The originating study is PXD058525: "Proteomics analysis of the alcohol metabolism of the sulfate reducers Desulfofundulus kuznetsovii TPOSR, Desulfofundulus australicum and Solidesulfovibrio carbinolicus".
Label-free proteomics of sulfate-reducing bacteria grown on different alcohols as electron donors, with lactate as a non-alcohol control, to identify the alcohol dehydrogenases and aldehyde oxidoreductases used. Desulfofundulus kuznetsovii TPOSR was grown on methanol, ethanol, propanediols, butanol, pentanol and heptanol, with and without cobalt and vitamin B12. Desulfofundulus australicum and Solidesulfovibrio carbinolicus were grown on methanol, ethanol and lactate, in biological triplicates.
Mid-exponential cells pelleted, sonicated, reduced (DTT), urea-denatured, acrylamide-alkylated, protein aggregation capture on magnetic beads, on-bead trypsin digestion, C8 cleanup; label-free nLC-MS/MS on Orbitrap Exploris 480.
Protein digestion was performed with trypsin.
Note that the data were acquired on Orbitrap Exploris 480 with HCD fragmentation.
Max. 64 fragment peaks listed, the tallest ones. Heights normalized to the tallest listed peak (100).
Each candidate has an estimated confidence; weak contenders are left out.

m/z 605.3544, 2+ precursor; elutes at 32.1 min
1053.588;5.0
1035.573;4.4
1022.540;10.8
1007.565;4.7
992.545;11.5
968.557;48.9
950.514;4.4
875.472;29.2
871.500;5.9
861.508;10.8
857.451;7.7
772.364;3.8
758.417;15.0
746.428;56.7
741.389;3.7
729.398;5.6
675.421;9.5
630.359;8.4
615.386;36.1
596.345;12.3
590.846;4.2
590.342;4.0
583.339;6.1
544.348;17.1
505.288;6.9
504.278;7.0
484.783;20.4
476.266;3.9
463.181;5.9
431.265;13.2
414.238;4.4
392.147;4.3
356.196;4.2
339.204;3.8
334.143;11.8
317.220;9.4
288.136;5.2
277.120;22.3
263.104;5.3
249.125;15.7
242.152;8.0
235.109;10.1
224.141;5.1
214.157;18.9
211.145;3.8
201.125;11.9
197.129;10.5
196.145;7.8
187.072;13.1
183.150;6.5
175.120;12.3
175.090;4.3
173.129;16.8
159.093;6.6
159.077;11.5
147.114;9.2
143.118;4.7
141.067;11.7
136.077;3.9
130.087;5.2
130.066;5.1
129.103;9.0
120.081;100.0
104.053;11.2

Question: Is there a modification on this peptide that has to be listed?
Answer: Nope.

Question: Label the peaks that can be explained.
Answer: 175.120 is y1 +R, 630.359 is y5, 758.417 is y6 +Q, 871.500 is y7 +L, 968.557 is y8 +P, 484.783 is y8++, 242.152 is b2 +QL, 339.204 is b3 +P, 741.389 is y6-NH3, 476.266 is y8-NH3++, 224.141 is b2-H2O, 214.157 is a2, 596.345 is precursor-H2O++

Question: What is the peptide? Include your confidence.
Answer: QLPLQELVNR
Estimated probability: 99%
Another precursor seems to contribute: ADFEMALNGIK (2+), giving 147.114 is y1, 187.072 is b2, 317.220 is y3, 334.143 is b3, 431.265 is y4, 463.181 is b4, 544.348 is y5, 615.386 is y6, 746.428 is y7, 875.472 is y8, 1022.540 is y9